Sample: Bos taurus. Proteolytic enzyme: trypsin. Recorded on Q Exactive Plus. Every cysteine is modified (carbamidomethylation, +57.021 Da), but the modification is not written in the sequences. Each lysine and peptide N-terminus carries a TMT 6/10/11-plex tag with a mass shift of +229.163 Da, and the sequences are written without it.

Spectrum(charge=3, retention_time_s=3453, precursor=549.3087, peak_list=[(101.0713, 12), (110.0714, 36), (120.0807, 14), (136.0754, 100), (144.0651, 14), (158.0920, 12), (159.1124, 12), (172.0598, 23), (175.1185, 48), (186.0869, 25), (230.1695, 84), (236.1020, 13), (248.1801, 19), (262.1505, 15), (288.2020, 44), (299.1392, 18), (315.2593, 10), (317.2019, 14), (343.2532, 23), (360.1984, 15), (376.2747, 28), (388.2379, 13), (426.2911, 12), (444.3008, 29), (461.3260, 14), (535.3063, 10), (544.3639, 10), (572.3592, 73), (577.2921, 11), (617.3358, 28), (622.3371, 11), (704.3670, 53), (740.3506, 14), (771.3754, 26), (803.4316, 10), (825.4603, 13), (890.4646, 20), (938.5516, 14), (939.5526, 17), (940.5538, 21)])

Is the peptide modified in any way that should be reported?
No modifications to list.

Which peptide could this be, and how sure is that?
LTQPSSVSGSLGQR
Reliability: confident
Other contenders: -

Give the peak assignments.
- imm. Q, 101.0713
- y1-NH3, 158.0920
- y1, 175.1185
- whole tag, 230.1695
- a1, 315.2593
- b1, 343.2532
- y3, 360.1984
- b2-H2O, 426.2911
- b2, 444.3008
- a3, 544.3639
- b3, 572.3592
- y6, 617.3358
- y7, 704.3670
- y8, 803.4316
- b6-H2O, 825.4603
- y9, 890.4646